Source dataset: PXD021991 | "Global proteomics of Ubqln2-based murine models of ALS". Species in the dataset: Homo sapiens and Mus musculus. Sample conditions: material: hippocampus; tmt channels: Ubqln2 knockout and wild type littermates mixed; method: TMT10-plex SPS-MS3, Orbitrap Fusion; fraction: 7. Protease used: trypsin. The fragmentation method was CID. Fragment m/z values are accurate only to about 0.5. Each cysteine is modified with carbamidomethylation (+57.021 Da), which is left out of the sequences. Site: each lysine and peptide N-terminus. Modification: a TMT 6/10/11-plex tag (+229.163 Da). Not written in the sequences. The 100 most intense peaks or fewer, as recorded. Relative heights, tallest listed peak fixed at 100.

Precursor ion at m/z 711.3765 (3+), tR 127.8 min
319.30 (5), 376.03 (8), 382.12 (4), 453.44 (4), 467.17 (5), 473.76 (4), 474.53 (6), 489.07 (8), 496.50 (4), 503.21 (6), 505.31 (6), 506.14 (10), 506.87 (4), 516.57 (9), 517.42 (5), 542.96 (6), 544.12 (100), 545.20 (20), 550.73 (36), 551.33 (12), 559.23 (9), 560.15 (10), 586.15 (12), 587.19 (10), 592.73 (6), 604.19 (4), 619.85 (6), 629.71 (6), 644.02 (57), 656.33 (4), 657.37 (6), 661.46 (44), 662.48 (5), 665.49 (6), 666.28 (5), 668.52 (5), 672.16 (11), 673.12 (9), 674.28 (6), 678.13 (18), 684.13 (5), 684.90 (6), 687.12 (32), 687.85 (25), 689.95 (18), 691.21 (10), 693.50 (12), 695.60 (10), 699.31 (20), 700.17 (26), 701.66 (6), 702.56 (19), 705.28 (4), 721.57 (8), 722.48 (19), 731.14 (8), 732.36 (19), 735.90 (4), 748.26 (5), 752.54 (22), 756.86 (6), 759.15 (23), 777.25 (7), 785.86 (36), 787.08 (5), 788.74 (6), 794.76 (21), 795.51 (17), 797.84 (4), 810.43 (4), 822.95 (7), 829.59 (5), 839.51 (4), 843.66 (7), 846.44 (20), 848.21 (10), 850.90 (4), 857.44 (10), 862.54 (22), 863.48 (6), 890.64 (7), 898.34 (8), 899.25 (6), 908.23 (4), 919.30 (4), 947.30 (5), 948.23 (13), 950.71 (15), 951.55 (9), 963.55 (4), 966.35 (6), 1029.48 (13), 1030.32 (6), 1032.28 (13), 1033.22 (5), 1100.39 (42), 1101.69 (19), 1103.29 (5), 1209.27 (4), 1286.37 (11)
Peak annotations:
ion	m/z
y5	544.12
b9 2+	644.02
b8	1100.39
b8 2+	550.73
b12-H2O 2+	785.86
b10 2+	687.12
y7	759.15
b12 2+	794.76
y5 isotope	545.20
y8	846.44
b4	732.36
b7	1029.48
y9	1032.28
b3-H2O	586.15
y6	672.16
y9 2+	516.57
b11 2+	731.14
b7 isotope	1030.32
y9 isotope	1033.22
y10	1103.29
b3	604.19
Candidate peptides:
1) FLNQPSLAWSSQPQSGR [secure]
Modified residues: only the fixed ones
Formula: C92[13C]4H147N26[15N]O28
Mass error: +3.0 ppm
Matched intensity: 41%
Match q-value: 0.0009
Organism: Mus musculus
Neutral mass: 2131.108 Da
Residues the ladder does not order: F1-N3, P5-L7, P13-R17